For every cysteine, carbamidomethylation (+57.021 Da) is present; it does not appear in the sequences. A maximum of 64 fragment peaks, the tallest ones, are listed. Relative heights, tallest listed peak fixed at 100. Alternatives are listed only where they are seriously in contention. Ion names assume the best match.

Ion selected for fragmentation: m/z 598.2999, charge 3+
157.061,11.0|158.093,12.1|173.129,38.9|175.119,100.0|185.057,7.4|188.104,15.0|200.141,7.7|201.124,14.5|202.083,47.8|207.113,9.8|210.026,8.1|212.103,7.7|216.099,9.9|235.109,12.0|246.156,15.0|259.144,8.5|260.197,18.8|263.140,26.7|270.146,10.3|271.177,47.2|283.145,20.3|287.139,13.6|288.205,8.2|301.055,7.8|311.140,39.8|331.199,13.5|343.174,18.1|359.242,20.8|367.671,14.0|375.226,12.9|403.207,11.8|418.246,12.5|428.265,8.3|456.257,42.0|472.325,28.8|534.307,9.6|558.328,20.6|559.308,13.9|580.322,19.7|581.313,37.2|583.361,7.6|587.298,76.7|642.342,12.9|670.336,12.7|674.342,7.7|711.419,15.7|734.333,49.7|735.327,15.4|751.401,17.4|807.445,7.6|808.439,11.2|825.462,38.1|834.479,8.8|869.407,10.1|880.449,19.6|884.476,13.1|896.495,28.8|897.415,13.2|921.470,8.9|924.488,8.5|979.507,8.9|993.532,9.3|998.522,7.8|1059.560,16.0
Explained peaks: 158.093 y1-NH3 | 175.119 y1 | 207.113 int(YA-CO) | 235.109 int(YA) | 246.156 y2 | 343.174 b3 | 359.242 y3 | 367.671 b6++ | 428.265 a4 | 456.257 b4 | 472.325 y4 | 583.361 y5 | 587.298 b5 | 670.336 b6-CH4SO | 711.419 y6 | 734.333 b6 | 808.439 y7-NH3 | 825.462 y7 | 896.495 y8 | 1059.560 y9
Rank 1: RGEIMM(+15.99)YANQQ(-17.03)LLAR (0.35) / RGEIMM(+15.99)YAN(-17.03)QQLLAR (0.25) / RGEIMM(+15.99)YANQ(-17.03)QLLAR (0.15)
The doubt is over which residue is modified.

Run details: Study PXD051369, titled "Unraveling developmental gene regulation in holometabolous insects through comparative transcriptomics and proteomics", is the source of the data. Sample organism: Bombyx mori. Experimental condition: material: whole animal; time: pupa, day 3 post-pupation; stage: pupa. Proteins were proteolysed with trypsin. For these measurements the instrument was Orbitrap Exploris 480 and fragmentation was done by HCD.